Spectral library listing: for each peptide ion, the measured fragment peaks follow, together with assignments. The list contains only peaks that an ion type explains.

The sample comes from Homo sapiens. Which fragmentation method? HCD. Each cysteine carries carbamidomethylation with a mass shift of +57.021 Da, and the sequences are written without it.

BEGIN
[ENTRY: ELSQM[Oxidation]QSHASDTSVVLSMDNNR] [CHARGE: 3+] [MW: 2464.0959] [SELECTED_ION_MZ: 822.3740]
1616.716  29 b15+
1517.657  52 b14+
1500.657  44 b14-H2O+ M+1
1499.641  43 b14-H2O+
1418.595  36 b13+
1400.578  72 b13-H2O+
1230.504  33 b11+
1212.491  39 b11-H2O+
1134.560  49 y10+
1115.478  31 b10+
1111.993  72 y20++
1097.469  28 b10-H2O+
1079.994  36 y20-CH4SO++
1047.526  107 y9+
948.458  542 y8+
931.433  32 y8-NH3+
849.389  803 y7+
832.367  31 y7-NH3+
750.327  104 b14-H2O++
736.305  1000 y6+
709.797  83 b13++
700.792  267 b13-H2O++
666.281  64 b12++
657.275  94 b12-H2O++
649.273  281 y5+
615.759  54 b11++
606.752  53 b11-H2O++
587.249  40 b5-H2O+
518.232  215 y4+
440.214  48 b4-H2O+
403.205  214 y3+
312.156  45 b3-H2O+
243.134  92 b2+
225.124  39 b2-H2O+
216.098  50 int. SQ
215.139  257 a2+
213.160  40 int. VL
201.123  42 int. LS
185.165  71 int. VL-CO
175.119  55 y1+
102.055  29 a1+
101.072  30 imm. Q
END
Estimated confidence: 99%

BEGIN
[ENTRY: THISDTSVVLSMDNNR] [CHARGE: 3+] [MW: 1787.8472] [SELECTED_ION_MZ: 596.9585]
948.463  178 y8+
940.481  231 b9+
849.393  558 y7+
841.410  332 b8+
823.400  404 b8-H2O+
742.341  268 b7+
736.309  1000 y6+
724.331  346 b7-H2O+
719.282  47 y6-NH3+
655.308  94 b6+
649.276  343 y5+
554.261  67 b5+
518.235  281 y4+
412.202  62 b8-H2O++
403.207  252 y3+
352.200  134 b3+
239.115  164 b2+
213.161  113 int. VL
201.125  255 int. IS
185.166  218 int. VL-CO
175.120  146 y1+
173.130  90 int. IS-CO
110.072  115 imm. H
104.054  83 imm. M
END
Estimated confidence: 99%

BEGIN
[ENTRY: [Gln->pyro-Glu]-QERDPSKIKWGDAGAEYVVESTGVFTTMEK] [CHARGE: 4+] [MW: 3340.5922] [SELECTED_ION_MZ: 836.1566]
1328.629  102 y12+
1229.564  187 y11+
1211.546  91 y11-H2O+
1121.535  79 b20++
1100.519  223 y10+
1057.020  123 b19++
1013.496  152 y9+
1007.482  549 b18++
957.952  526 b17++
937.467  78 b8+
912.445  493 y8+
876.417  485 b16++
855.429  164 y7+
824.391  94 b7+
811.893  160 b15++
756.354  352 y6+
671.986  80 b18+++
638.968  164 b17+++
609.290  206 y5+
584.948  149 b16+++ M+1
584.611  109 b16+++
512.207  418 b4+
508.241  108 y4+
407.194  116 y3+
276.153  68 y2+
229.117  229 int. VE
201.122  182 int. VE-CO
199.143  85 int. VV
185.091  98 int. PS
171.148  80 int. VV-CO
159.091  121 imm. W
147.112  140 y1+
136.075  1000 imm. Y
130.086  92 y1-NH3+
129.102  536 y1-H2O+
120.080  364 imm. F
104.052  105 imm. M
102.055  209 imm. E
101.071  160 imm. Q
END
Estimated confidence: 99%